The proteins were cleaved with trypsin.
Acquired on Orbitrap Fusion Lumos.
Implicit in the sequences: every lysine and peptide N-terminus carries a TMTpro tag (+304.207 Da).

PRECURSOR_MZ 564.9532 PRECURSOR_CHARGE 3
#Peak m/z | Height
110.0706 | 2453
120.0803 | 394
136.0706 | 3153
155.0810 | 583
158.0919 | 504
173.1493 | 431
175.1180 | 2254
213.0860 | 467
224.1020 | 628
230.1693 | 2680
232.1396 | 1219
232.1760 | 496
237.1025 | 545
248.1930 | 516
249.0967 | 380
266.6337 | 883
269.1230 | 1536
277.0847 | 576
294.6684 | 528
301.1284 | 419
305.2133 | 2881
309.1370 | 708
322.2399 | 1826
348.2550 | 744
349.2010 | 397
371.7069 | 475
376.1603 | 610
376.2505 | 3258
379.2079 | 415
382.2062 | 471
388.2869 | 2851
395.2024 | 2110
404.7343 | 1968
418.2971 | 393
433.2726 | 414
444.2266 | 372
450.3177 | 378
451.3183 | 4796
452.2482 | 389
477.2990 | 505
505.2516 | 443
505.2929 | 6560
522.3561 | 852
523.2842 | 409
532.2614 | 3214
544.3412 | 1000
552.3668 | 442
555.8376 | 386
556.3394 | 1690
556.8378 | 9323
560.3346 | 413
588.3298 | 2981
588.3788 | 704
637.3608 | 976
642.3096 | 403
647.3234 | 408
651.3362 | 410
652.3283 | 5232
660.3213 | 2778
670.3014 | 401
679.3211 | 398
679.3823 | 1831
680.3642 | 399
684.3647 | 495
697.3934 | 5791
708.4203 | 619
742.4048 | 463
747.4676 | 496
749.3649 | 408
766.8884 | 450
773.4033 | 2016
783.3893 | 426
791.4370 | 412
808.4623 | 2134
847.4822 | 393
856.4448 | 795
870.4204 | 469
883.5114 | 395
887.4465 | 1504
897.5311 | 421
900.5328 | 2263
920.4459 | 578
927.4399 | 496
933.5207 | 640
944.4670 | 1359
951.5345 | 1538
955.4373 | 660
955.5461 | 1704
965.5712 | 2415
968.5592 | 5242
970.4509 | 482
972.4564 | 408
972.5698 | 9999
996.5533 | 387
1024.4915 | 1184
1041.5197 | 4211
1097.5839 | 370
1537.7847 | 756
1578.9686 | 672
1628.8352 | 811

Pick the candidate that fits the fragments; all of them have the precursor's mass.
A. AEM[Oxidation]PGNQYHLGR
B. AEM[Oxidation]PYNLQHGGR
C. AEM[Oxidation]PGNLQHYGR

Choice C (AEM[Oxidation]PGNLQHYGR).

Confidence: 99%
Interpreted peaks:
m/z 505.2929: b2
m/z 652.3283: b3
m/z 1041.5197: y9
m/z 376.2505: b1
m/z 532.2614: y4
m/z 588.3298: b3-CH4SO
m/z 305.2133: tag ion
m/z 660.3213: y5
m/z 110.0706: imm H
m/z 175.1180: y1
m/z 395.2024: y3
m/z 773.4033: y6
m/z 269.1230: PGN internal
m/z 887.4465: y7
m/z 944.4670: y8
m/z 232.1396: y2
m/z 1024.4915: y9-NH3
m/z 266.6337: y4++
m/z 856.4448: b6-CH4SO
m/z 348.2550: a1
m/z 920.4459: b6
m/z 477.2990: a2
m/z 158.0919: y1-NH3
m/z 927.4399: y8-NH3
m/z 382.2062: PGNL internal
m/z 870.4204: y7-NH3
m/z 742.4048: b5-CH4SO
m/z 379.2079: LQH internal
m/z 647.3234: PGNLQH internal
m/z 444.2266: y7++
m/z 1097.5839: b8-CH4SO